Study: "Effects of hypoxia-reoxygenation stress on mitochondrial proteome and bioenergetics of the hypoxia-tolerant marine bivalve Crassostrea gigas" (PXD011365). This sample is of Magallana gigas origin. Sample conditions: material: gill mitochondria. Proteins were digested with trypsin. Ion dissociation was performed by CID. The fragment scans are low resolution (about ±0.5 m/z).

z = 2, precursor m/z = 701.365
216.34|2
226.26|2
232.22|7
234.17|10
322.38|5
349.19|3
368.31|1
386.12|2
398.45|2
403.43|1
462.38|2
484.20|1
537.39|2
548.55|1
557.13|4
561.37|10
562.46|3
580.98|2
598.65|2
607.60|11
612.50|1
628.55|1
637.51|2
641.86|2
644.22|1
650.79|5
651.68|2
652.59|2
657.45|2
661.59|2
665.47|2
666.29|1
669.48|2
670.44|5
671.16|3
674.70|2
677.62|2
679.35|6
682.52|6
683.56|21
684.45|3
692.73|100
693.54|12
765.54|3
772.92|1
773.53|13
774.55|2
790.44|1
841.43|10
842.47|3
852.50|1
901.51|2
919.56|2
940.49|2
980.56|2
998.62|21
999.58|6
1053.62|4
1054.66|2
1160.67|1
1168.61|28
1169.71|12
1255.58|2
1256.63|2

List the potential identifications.
TSTNPKPDVIDSK
ID confidence: confident, 99%

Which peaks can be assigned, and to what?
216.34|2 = ?
226.26|2 = ?
232.22|7 = ?
234.17|10 = y2
322.38|5 = ?
349.19|3 = y3
368.31|1 = ?
386.12|2 = ?
398.45|2 = ?
403.43|1 = ?
462.38|2 = y4
484.20|1 = ?
537.39|2 = ?
548.55|1 = ?
557.13|4 = ?
561.37|10 = y5
562.46|3 = y5 13C
580.98|2 = ?
598.65|2 = ?
607.60|11 = y11++
612.50|1 = ?
628.55|1 = ?
637.51|2 = ?
641.86|2 = ?
644.22|1 = ?
650.79|5 = y12++
651.68|2 = ?
652.59|2 = ?
657.45|2 = ?
661.59|2 = ?
665.47|2 = ?
666.29|1 = ?
669.48|2 = ?
670.44|5 = ?
671.16|3 = ?
674.70|2 = ?
677.62|2 = ?
679.35|6 = ?
682.52|6 = ?
683.56|21 = ?
684.45|3 = ?
692.73|100 = parent-H2O++
693.54|12 = ?
765.54|3 = ?
772.92|1 = ?
773.53|13 = y7
774.55|2 = y7 13C
790.44|1 = ?
841.43|10 = b8
842.47|3 = b8 13C
852.50|1 = ?
901.51|2 = y8
919.56|2 = ?
940.49|2 = b9
980.56|2 = ?
998.62|21 = y9
999.58|6 = y9 13C
1053.62|4 = b10
1054.66|2 = b10 13C
1160.67|1 = ?
1168.61|28 = b11
1169.71|12 = b11 13C
1255.58|2 = b12
1256.63|2 = b12 13C

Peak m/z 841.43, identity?
m/z 841.43, ion b8, the first 8 residues (TSTNPKPD), charge 1+.

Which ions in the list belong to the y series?
y2, y3, y4, y5, y7, y8, y9, y11 and y12.